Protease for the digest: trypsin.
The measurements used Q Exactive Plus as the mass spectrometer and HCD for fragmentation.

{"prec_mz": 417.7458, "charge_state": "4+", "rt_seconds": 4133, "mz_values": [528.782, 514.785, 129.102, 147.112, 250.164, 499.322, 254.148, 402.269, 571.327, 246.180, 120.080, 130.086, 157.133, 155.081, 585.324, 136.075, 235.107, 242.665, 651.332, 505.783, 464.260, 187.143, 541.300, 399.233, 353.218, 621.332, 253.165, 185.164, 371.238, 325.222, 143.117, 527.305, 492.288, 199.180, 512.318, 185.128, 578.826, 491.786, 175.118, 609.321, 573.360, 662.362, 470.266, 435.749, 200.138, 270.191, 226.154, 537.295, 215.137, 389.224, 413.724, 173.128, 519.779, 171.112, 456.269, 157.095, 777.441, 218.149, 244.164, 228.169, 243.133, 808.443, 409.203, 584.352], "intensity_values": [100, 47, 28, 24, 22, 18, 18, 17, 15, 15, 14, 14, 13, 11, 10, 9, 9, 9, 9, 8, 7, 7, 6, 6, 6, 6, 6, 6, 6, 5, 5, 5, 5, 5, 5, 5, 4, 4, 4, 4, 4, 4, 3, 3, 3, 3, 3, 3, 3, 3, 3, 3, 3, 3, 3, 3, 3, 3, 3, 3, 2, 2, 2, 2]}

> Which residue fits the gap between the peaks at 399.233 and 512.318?
The spacing of 113.085 matches leucine or isoleucine (L/I), whose residue mass is 113.084.

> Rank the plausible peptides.
1. IREIAMRGEIPGVVK: 99%

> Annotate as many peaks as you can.
y1-H2O 129.10
y1-NH3 130.09
y1 147.11
internal-PG 155.08
internal-GV 157.10
internal-IA-CO 157.13
y3 2+ 173.13
internal-IA 185.13
internal-EI-CO 215.14
y2-H2O 228.17
internal-EI 243.13
y2 246.18
y5 2+ 250.16
b2-NH3 253.17
internal-PGV 254.15
b2 270.19
internal-PGVV 353.22
a3 371.24
b3 399.23
y4 402.27
b7 2+ 435.75
b8 2+ 464.26
internal-REIA 470.27
y5 499.32
b4 512.32
b9-H2O 2+ 519.78
b9 2+ 528.78
y11 2+ 578.83
b10 2+ 585.32
b12 2+ 662.36

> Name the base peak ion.
Identity of m/z 528.782: b9 2+ - the first 9 residues (IREIAMRGE), charge 2+.

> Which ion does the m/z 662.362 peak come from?
The m/z 662.362 peak is b12 2+, meaning the first 12 residues (IREIAMRGEIPG), charge 2+.